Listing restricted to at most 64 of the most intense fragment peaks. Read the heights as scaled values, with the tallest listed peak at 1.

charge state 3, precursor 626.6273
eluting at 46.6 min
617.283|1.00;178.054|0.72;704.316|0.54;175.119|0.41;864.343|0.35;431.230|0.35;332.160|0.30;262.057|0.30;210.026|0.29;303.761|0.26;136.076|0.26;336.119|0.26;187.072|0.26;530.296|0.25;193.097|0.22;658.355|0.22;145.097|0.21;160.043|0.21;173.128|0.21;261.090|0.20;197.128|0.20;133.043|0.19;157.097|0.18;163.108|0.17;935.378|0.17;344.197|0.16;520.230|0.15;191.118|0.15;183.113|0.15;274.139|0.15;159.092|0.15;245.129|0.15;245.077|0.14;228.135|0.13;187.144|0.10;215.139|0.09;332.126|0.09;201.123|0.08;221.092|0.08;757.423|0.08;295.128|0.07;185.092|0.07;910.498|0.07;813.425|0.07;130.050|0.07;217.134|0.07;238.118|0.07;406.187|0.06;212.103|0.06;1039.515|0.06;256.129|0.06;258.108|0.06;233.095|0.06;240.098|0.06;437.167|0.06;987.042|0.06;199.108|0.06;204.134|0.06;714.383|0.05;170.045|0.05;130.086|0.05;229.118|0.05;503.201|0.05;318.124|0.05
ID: SPFVVQVGEAC(cam)SPNAC(cam)R (prob. 99%)
Molecular formula: C78H124N24O26S2; Monoisotopic mass: 1876.8560 Da; Precursor error: +2.2 ppm; Intensity explained: 43%; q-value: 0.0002; Protein match: Filamin B (FLNB, A0A5F5PVA4); Measured neutral mass: 1876.860 Da; Residues the ladder does not order: S1-P2, G8-E9, A15-C16
Peak identities: 133.043 is imm. C(cam), 157.097 is a2, 175.119 is y1, 185.092 is b2, 240.098 is int(GEA-H2O), 258.108 is int(GEA), 318.124 is y2-NH3, 332.160 is b3, 344.197 is int(PFV), 406.187 is y3, 431.230 is b4, 503.201 is y4-NH3, 520.230 is y4, 530.296 is b5, 617.283 is y5, 658.355 is b6, 704.316 is y6, 757.423 is b7, 864.343 is y7, 935.378 is y8

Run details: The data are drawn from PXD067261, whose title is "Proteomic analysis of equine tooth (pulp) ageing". Source species: Equus caballus. The sample: material: dental pulp of cheek tooth; extract: guanidine hydrochloride extract. Proteins were digested with trypsin. Source instrument: Q Exactive HF.